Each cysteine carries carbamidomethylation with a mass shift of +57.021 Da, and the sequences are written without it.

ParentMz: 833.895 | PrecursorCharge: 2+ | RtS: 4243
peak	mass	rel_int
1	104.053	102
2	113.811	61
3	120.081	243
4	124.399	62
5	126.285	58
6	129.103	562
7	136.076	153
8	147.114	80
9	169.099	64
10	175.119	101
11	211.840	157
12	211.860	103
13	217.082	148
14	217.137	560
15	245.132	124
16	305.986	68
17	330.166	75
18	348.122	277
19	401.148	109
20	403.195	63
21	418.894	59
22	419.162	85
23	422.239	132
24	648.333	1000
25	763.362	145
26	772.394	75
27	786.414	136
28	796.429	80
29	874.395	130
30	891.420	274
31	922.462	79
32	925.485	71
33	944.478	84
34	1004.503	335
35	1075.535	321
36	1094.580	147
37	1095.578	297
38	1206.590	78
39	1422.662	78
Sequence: MLSEMAIQDPEGFAK
Posterior probability: 0.99
Elemental formula: C72H115N17O24S2
Theoretical neutral mass: 1665.7742 Da
Bonds covered: 9 of 14
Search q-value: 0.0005
From protein: Large ribosomal subunit protein bL20 (rplT, Q189N4)
Residues: 94-108
Taxon: Clostridioides difficile
Neutral mass: 1665.775 Da
Peaks accounted for:
147.114  y1
422.239  y4
648.333  y6
763.362  y7
891.420  y8
1004.503  y9
1075.535  y10
1206.590  y11
1422.662  y13
245.132  b2
129.103  y1-H2O
874.395  y8-NH3
217.137  a2
217.082  internal-SE
330.166  internal-LSE
348.122  internal-SEM
419.162  internal-SEMA
104.053  imm. M
120.081  imm. F

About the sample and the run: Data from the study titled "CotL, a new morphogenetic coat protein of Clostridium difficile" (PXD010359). This sample is of Clostridioides difficile 630 origin. Sample details: strain: 630; material: spores; extract: total spore proteins, urea 8 M. Peptides were generated by digestion with trypsin. MS2 spectra: HCD, acquired on Q Exactive HF.